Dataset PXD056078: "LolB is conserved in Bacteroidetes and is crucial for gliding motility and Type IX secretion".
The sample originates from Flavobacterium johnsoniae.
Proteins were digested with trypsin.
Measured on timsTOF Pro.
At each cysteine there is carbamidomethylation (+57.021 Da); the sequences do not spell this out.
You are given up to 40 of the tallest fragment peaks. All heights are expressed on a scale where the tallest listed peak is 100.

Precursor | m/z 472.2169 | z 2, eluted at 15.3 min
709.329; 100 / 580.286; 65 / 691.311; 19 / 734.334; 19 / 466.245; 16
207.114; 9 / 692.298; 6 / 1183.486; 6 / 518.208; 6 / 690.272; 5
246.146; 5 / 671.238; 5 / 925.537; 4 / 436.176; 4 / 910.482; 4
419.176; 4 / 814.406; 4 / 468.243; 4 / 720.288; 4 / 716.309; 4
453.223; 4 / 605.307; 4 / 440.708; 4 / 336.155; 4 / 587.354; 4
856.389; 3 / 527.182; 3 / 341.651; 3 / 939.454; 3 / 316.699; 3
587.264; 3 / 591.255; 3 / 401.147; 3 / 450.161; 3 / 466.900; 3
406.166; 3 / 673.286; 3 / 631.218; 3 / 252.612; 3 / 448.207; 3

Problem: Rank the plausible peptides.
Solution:
1. SFENGYAR 0.99

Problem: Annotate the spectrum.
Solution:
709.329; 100 y6 / 580.286; 65 y5 / 691.311; 19 y6-H2O / 734.334; 19 unknown / 466.245; 16 y4
207.114; 9 a2 / 692.298; 6 y6-NH3 / 1183.486; 6 unknown / 518.208; 6 unknown / 690.272; 5 unknown
246.146; 5 unknown / 671.238; 5 unknown / 925.537; 4 unknown / 436.176; 4 unknown / 910.482; 4 unknown
419.176; 4 unknown / 814.406; 4 unknown / 468.243; 4 unknown / 720.288; 4 unknown / 716.309; 4 unknown
453.223; 4 unknown / 605.307; 4 unknown / 440.708; 4 unknown / 336.155; 4 a3 / 587.354; 4 unknown
856.389; 3 y7 / 527.182; 3 unknown / 341.651; 3 unknown / 939.454; 3 unknown / 316.699; 3 unknown
587.264; 3 unknown / 591.255; 3 unknown / 401.147; 3 unknown / 450.161; 3 unknown / 466.900; 3 unknown
406.166; 3 unknown / 673.286; 3 unknown / 631.218; 3 unknown / 252.612; 3 unknown / 448.207; 3 unknown

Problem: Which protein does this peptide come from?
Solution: WG containing repeat-containing protein (SAMN05444388_101841, A0A1M5HFM2), residues 152 to 159.